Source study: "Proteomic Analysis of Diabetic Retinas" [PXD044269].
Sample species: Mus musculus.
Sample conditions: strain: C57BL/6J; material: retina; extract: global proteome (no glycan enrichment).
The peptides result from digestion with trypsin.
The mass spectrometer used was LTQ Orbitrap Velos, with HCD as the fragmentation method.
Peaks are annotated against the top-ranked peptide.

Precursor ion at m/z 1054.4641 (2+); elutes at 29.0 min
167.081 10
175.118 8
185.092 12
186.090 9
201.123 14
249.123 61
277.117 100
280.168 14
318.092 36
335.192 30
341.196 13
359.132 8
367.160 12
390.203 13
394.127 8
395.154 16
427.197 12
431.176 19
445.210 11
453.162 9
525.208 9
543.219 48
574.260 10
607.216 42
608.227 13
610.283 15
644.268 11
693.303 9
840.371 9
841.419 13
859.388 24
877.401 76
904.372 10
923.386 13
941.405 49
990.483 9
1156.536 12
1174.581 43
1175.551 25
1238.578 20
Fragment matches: 335.192 is y3 +TSK | 610.283 is y5 +GW[Dioxidation] | 941.405 is y8 +PSM[Oxidation] | 1238.578 is y11 +PSL | 277.117 is b2 +FE | 390.203 is b3 +L | 877.401 is y8-CH4SO | 923.386 is y8-H2O | 990.483 is y9-CH4SO | 1174.581 is y11-CH4SO | 249.123 is a2 | 318.092 is int. SDD | 394.127 is int. DDY | 431.176 is int. LSDD | 445.210 is int. LPSM[Oxidation] | 607.216 is int. PSM[Oxidation]GW[Dioxidation]
Plausible peptides:
1. FELSDDYPSLPSM[Oxidation]GW[Dioxidation]TSK (tentative)
Observed mass: 2106.914 Da